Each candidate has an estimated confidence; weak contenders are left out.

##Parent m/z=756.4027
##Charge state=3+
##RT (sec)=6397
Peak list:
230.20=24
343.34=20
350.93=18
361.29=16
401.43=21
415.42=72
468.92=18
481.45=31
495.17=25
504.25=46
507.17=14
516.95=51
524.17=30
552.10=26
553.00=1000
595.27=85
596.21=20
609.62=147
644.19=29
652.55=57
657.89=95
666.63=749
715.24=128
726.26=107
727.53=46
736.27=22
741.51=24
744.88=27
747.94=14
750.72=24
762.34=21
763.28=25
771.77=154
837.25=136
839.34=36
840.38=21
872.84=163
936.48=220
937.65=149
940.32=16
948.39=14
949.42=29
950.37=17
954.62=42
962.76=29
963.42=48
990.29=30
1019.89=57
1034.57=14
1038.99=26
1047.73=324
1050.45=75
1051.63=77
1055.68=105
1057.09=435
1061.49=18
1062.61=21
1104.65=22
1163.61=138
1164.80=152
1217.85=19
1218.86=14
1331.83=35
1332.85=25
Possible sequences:
- (+229.16)-IK(+229.16)EC(+57.02)DINPLMAYADR (high, 99%)
Modifications: a TMT 6/10/11-plex tag on the N-terminus, a TMT 6/10/11-plex tag on K2 and carbamidomethylation on C4; Molecular formula: C93[13C]8H165N23[15N]2O29S2; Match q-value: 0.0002; Precursor neutral mass: 2266.186 Da
Fragment matches: 524.17 y4, 595.27 y5, 726.26 y6, 839.34 y7, 936.48 y8, 1050.45 y9, 1163.61 y10, 963.42 y14^2+, 415.42 b3^2+, 1104.65 b5, 553.00 b5^2+, 609.62 b6^2+, 1331.83 b7, 666.63 b7^2+, 715.24 b8^2+, 771.77 b9^2+, 837.25 b10^2+, 872.84 b11^2+, 596.21 y5 isotope, 840.38 y7 isotope, 937.65 y8 isotope, 1332.85 b7 isotope

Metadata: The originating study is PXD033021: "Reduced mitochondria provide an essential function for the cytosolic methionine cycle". Sample: Paratrimastix pyriformis. Sample conditions: material: cells; tmt channels: differential centrifugation subcellular fractions (LOPIT). The proteins were cleaved with trypsin. Acquisition: CID on Orbitrap Fusion. Expect fragment mass errors of up to 0.5 m/z.